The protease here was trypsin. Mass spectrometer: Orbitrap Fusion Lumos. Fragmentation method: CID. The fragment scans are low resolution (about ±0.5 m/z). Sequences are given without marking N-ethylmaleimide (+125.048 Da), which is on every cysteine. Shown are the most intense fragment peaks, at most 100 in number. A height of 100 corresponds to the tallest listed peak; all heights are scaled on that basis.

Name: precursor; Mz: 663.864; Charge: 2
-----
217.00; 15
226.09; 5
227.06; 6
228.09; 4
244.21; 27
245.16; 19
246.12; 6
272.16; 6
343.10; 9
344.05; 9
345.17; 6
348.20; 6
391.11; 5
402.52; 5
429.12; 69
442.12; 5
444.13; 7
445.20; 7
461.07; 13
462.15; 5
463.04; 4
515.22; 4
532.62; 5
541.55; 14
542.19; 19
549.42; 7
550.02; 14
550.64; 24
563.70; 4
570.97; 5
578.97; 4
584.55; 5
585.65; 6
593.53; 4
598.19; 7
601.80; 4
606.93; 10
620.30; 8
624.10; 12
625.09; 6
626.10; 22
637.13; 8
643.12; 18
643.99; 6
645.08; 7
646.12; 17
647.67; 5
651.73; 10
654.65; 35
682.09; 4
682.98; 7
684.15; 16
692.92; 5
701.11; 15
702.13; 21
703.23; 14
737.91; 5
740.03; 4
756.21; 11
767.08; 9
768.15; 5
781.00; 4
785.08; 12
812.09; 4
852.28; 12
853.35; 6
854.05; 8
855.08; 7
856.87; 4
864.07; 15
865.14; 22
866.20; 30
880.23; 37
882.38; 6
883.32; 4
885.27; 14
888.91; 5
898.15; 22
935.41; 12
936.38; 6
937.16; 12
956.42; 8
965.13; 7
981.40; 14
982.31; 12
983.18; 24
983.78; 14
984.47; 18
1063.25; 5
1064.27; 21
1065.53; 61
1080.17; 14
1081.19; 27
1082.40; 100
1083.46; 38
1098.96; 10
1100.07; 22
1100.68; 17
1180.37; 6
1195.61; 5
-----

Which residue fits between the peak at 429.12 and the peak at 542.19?
For a gap of 113.07, the match is leucine or isoleucine (L/I), with residue mass 113.08.

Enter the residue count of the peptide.
It contains 13 residues.

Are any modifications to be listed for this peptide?
Negative.

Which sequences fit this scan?
VGDVAEITIPQGK (99%)

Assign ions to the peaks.
mz,ion
343.10,a4
429.12,y4
442.12,b5
542.19,y5
585.65,y11^2+
643.12,y6
643.99,y6 isotope
654.65,p-H2O^2+
684.15,b7
756.21,y7
880.23,b9-H2O
885.27,y8
956.42,y9
1180.37,b12